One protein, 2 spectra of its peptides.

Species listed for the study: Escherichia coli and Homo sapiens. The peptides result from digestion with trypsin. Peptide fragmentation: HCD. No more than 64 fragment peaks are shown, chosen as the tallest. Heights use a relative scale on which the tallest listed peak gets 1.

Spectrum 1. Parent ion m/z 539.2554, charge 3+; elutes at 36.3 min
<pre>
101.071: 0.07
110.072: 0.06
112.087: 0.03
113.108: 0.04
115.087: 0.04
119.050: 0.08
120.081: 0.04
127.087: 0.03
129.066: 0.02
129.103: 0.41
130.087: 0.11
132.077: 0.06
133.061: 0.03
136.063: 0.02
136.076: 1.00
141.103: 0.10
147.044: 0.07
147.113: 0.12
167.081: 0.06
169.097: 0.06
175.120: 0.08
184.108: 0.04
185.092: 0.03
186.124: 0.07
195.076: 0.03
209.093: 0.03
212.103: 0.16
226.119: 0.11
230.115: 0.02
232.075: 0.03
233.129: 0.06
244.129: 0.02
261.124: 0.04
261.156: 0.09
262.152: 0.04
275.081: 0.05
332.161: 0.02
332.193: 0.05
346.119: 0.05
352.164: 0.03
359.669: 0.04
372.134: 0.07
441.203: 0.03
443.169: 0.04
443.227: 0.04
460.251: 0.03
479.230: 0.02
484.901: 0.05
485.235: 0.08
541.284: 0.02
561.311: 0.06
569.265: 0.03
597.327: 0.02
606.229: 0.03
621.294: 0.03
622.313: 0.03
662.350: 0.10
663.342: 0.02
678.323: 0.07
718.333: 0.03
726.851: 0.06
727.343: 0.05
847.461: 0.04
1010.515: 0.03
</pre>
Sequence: YPNC(cam)AYK(cam)TTQANK
Match confidence: highly likely, 90%
Peak identities:
<pre>
101.071: 0.07 immonium Q
110.072: 0.06 ?
112.087: 0.03 ?
113.108: 0.04 ?
115.087: 0.04 ?
119.050: 0.08 ?
120.081: 0.04 ?
127.087: 0.03 ?
129.066: 0.02 ?
129.103: 0.41 y(1)-H2O
130.087: 0.11 y(1)-NH3
132.077: 0.06 ?
133.061: 0.03 ?
136.063: 0.02 ?
136.076: 1.00 immonium Y
141.103: 0.10 ?
147.044: 0.07 ?
147.113: 0.12 y(1)
167.081: 0.06 ?
169.097: 0.06 ?
175.120: 0.08 ?
184.108: 0.04 int. PN-CO
185.092: 0.03 ?
186.124: 0.07 ?
195.076: 0.03 ?
209.093: 0.03 ?
212.103: 0.16 int. PN
226.119: 0.11 ?
230.115: 0.02 int. TQ
232.075: 0.03 int. C(cam)A
233.129: 0.06 a(2)
244.129: 0.02 y(2)-NH3
261.124: 0.04 b(2)
261.156: 0.09 y(2)
262.152: 0.04 ?
275.081: 0.05 int. NC(cam)
332.161: 0.02 ?
332.193: 0.05 y(3)
346.119: 0.05 int. NC(cam)A
352.164: 0.03 ?
359.669: 0.04 ?
372.134: 0.07 int. PNC(cam)
441.203: 0.03 ?
443.169: 0.04 int. PNC(cam)A
443.227: 0.04 y(4)-NH3
460.251: 0.03 y(4)
479.230: 0.02 ?
484.901: 0.05 y(12)³⁺
485.235: 0.08 y(12)³⁺ iso1
541.284: 0.02 y(9)²⁺
561.311: 0.06 ?
569.265: 0.03 ?
597.327: 0.02 ?
606.229: 0.03 b(5)
621.294: 0.03 y(10)²⁺
622.313: 0.03 ?
662.350: 0.10 y(6)
663.342: 0.02 ?
678.323: 0.07 y(11)²⁺
718.333: 0.03 y(12)-NH3²⁺
726.851: 0.06 y(12)²⁺
727.343: 0.05 ?
847.461: 0.04 y(7)
1010.515: 0.03 y(8)
</pre>

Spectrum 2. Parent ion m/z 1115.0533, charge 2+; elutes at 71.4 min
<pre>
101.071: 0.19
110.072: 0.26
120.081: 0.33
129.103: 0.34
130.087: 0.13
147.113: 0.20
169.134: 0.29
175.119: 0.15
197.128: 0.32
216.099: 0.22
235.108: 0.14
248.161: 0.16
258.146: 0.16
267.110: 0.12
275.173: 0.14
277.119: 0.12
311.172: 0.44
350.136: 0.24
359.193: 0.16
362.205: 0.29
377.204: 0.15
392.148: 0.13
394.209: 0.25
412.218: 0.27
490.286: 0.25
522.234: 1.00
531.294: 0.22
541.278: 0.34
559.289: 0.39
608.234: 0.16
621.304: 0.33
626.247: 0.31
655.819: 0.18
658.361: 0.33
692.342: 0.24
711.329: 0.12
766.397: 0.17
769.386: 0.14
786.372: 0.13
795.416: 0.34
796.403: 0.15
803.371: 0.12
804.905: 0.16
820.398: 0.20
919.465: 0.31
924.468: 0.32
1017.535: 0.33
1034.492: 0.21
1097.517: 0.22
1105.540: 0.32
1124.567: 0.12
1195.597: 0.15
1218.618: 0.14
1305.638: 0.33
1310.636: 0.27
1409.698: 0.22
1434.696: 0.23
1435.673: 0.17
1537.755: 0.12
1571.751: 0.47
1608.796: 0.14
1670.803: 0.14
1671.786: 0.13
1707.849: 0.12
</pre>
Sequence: PVNTFVHESLADVQAVC(cam)SQK
Match confidence: almost certain, 99%
Peak identities:
<pre>
101.071: 0.19 immonium Q
110.072: 0.26 immonium H
120.081: 0.33 immonium F
129.103: 0.34 y(1)-H2O
130.087: 0.13 y(1)-NH3
147.113: 0.20 y(1)
169.134: 0.29 a(2)
175.119: 0.15 ?
197.128: 0.32 b(2)
216.099: 0.22 int. NT
235.108: 0.14 ?
248.161: 0.16 ?
258.146: 0.16 y(2)-NH3
267.110: 0.12 int. HE
275.173: 0.14 y(2)
277.119: 0.12 ?
311.172: 0.44 b(3)
350.136: 0.24 ?
359.193: 0.16 ?
362.205: 0.29 y(3)
377.204: 0.15 ?
392.148: 0.13 ?
394.209: 0.25 b(4)-H2O
412.218: 0.27 b(4)
490.286: 0.25 ?
522.234: 1.00 y(4)
531.294: 0.22 a(5)
541.278: 0.34 b(5)-H2O
559.289: 0.39 b(5)
608.234: 0.16 ?
621.304: 0.33 y(5)
626.247: 0.31 ?
655.819: 0.18 b(12)²⁺
658.361: 0.33 b(6)
692.342: 0.24 y(6)
711.329: 0.12 ?
766.397: 0.17 ?
769.386: 0.14 b(14)²⁺
786.372: 0.13 y(14)²⁺
795.416: 0.34 b(7)
796.403: 0.15 b(15)-NH3²⁺
803.371: 0.12 y(7)-NH3
804.905: 0.16 b(15)²⁺
820.398: 0.20 y(7)
919.465: 0.31 y(8)
924.468: 0.32 b(8)
1017.535: 0.33 ?
1034.492: 0.21 y(9)
1097.517: 0.22 ?
1105.540: 0.32 y(10)
1124.567: 0.12 b(10)
1195.597: 0.15 b(11)
1218.618: 0.14 y(11)
1305.638: 0.33 y(12)
1310.636: 0.27 b(12)
1409.698: 0.22 b(13)
1434.696: 0.23 y(13)
1435.673: 0.17 ?
1537.755: 0.12 b(14)
1571.751: 0.47 y(14)
1608.796: 0.14 b(15)
1670.803: 0.14 y(15)
1671.786: 0.13 ?
1707.849: 0.12 b(16)
</pre>

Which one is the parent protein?
Ribonuclease pancreatic (RNASE1, P61823, Bos taurus).

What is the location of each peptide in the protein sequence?
PVNTFVHESLADVQAVCSQK (68-87), YPNCAYKTTQANK (118-130).

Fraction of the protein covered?
Residues covered: 33; residues in the protein: 150; coverage: 22%.